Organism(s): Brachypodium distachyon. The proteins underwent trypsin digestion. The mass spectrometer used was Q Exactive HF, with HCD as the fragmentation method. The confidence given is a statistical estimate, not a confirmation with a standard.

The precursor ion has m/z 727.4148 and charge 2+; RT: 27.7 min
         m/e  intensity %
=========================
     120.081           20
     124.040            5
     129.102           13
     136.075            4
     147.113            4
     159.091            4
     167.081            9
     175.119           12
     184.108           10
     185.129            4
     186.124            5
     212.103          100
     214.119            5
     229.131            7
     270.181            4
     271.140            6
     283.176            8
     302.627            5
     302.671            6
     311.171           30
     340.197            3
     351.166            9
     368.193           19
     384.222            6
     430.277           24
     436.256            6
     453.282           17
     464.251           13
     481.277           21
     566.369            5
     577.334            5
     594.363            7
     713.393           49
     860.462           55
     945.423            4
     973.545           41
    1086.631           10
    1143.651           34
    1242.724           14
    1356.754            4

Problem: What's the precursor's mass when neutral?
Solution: Multiplying (m/z − 1.00728) by 2 gives a neutral mass of 1452.815 Da.

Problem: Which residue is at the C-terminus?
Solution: R, that is, arginine.

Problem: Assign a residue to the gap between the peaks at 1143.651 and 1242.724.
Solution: A gap of 99.073 fits valine (V), residue mass 99.068.

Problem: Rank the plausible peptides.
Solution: PNVGLIFPADAIAR
Reliability: high

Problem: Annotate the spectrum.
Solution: 120.081 imm(F), 175.119 y1, 184.108 a2, 185.129 AI internal, 186.124 NV-28 internal, 212.103 b2, 214.119 NV internal, 229.131 y2-17, 270.181 VGL internal, 271.140 NVG internal, 283.176 a3, 311.171 b3, 340.197 a4, 351.166 b4-17, 368.193 b4, 384.222 NVGL internal, 430.277 y4, 453.282 a5, 464.251 b5-17, 481.277 b5, 566.369 a6, 577.334 b6-17, 594.363 b6, 713.393 y7, 860.462 y8, 973.545 y9, 1086.631 y10, 1143.651 y11, 1242.724 y12, 1356.754 y13

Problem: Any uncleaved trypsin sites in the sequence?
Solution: No, none.

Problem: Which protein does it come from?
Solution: Alanine aminotransferase 2 (BRADI_1g59220v3, A0A2K2DSF5), residues 75 to 88.

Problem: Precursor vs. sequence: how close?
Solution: That is an error of +4.2 ppm, since the calculated m/z is 727.4117.